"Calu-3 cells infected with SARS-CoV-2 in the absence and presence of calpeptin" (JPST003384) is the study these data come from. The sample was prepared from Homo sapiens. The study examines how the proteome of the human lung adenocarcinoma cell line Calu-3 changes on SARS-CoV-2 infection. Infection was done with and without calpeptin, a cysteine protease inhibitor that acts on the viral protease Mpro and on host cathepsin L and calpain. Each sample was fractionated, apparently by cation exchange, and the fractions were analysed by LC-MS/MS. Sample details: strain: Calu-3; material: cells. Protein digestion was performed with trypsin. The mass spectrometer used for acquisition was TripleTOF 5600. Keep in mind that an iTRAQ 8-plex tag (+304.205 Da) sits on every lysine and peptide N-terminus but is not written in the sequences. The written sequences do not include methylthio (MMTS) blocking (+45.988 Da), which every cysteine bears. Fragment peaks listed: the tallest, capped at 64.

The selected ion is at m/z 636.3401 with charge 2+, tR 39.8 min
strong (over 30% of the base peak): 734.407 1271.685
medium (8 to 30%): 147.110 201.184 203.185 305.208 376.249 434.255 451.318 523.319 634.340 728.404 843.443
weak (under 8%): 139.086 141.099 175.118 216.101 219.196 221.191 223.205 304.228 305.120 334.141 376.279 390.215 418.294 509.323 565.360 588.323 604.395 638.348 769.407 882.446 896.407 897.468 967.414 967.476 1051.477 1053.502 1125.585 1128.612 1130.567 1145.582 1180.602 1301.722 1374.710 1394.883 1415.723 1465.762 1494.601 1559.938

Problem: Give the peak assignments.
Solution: 175.118 [y_1 +R] | 390.215 [y_3 +SQ] | 634.340 [y_5 +MI] | 376.249 [b_1 +A] | 523.319 [b_2 +F] | 638.348 [b_3 +D]

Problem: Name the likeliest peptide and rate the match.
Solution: AFDMISQR
How sure: probable, 90%

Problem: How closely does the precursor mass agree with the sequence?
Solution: Against the calculated m/z of 636.3396, the error is +0.8 ppm.

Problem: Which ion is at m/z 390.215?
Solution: m/z 390.215: y_3, the last 3 residues (SQR), charge 1+.

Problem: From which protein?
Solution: PDZ domain-containing protein GIPC1 (GIPC1, O14908), residues 217 to 224.

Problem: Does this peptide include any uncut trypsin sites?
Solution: Missed sites: 0.